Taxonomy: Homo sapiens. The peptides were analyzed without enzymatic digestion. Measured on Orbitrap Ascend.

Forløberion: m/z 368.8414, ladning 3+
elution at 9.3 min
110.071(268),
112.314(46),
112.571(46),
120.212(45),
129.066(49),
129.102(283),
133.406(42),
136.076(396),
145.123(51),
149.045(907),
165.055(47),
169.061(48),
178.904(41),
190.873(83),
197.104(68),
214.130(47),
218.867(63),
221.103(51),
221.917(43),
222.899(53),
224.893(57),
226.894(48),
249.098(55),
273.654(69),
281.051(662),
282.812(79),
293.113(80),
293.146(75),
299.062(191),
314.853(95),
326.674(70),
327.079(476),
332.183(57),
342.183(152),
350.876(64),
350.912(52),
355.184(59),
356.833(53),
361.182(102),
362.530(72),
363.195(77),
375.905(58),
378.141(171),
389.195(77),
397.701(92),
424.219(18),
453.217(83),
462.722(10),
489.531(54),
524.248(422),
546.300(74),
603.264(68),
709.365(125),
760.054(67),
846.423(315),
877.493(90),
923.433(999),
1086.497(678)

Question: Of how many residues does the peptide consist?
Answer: 9 residues long.

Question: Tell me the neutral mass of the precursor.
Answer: 1103.502 Da, found by subtracting 1.00728 from the m/z and multiplying the difference by 3.

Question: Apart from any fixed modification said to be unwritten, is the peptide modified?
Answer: None.

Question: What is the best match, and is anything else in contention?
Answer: EEHGKGREY (prob. 0.99)

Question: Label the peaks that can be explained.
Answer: 110.071 imm. H, 136.076 imm. Y, 282.812 y(7)+++, 293.113 y(2)-H2O+, 326.674 y(5)++, 355.184 y(6)++, 378.141 b(3)-H2O+, 397.701 b(7)++, 453.217 b(8)-H2O++, 524.248 y(4)+, 709.365 y(6)+, 846.423 y(7)+, 923.433 b(8)+